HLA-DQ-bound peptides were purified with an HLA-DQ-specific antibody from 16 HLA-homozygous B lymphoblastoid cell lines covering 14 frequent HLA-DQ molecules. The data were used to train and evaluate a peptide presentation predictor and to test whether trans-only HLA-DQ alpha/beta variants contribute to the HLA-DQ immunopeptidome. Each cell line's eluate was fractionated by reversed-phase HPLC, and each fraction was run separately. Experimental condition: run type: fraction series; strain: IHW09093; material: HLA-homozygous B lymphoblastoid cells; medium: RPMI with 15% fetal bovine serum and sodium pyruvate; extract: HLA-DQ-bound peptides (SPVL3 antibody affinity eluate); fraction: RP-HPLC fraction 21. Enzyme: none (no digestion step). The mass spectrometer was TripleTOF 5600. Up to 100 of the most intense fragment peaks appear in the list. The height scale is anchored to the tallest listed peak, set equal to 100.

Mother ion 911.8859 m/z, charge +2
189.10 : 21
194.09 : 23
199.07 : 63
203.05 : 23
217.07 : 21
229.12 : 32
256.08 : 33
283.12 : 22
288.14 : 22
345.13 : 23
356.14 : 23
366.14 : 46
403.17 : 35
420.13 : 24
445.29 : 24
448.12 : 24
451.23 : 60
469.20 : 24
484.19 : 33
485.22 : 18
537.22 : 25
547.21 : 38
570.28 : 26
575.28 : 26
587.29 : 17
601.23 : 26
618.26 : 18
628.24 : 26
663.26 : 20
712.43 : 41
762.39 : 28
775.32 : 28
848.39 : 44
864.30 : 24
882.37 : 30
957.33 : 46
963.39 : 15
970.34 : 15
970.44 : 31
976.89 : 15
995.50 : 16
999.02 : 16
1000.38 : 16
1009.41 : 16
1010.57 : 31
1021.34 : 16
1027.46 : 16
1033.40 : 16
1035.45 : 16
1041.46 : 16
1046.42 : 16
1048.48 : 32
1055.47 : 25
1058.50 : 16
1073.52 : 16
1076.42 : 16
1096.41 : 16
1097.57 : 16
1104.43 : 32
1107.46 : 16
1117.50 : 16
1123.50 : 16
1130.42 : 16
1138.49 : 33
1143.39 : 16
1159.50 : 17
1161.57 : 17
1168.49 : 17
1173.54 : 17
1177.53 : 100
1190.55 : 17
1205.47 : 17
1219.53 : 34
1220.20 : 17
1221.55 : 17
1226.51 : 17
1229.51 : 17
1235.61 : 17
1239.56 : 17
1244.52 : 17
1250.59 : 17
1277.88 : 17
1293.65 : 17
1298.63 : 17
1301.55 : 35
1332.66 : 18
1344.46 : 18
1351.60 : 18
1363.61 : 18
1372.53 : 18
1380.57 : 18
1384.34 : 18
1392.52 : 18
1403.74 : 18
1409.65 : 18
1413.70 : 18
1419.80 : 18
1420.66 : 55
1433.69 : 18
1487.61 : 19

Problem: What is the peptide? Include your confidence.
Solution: DTGEGWETVEMHPAYT
Probability: 0.99

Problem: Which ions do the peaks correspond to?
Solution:
- b2-H2O, 199.07
- b2, 217.07
- b3-H2O, 256.08
- y2, 283.12
- y4, 451.23
- y5-H2O, 570.28
- b6-H2O, 628.24
- b7, 775.32
- y7, 848.39
- y9, 1048.48
- b10, 1104.43
- y10-H2O, 1159.50
- y10, 1177.53
- y11, 1363.61
- b12, 1372.53
- y12, 1420.66

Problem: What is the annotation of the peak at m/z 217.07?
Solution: You are looking at b2 at m/z 217.07, which corresponds to the first 2 residues (DT), charge 1+.

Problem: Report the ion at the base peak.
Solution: That peak, m/z 1177.53, is y10: the last 10 residues (ETVEMHPAYT), charge 1+.

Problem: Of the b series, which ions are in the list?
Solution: b2, b7, b10 and b12.